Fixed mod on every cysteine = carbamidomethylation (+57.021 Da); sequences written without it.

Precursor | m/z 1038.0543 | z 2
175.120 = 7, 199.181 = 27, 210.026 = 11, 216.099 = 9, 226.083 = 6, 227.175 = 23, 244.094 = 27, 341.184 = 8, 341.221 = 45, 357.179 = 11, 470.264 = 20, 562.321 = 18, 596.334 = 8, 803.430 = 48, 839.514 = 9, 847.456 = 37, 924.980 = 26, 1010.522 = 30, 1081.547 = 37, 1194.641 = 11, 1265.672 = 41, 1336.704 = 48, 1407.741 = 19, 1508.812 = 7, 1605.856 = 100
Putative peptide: IINEPTAAALAYGLDKTEGK - high
PTMs: none
Chemical formula: C92H151N23O31
Calculated mass: 2074.0946 Da
Precursor error: -0.3 ppm
Share of listed intensity explained: 95%
Backbone bonds with an ion: 12 of 19
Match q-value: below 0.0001
Ion assignments: 562.32 y5, 847.46 y8, 1010.52 y9, 1081.55 y10, 1194.64 y11, 1265.67 y12, 1336.70 y13, 1407.74 y14, 1508.81 y15, 1605.86 y16, 803.43 y16^2+, 924.98 y18^2+, 227.18 b2, 341.22 b3, 470.26 b4, 199.18 a2, 216.10 internal NE-CO, 226.08 internal NE-H2O, 244.09 internal NE, 341.18 internal PTAA, 357.18 internal INE

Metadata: The digestion used trypsin. The mass spectrometer was Q Exactive.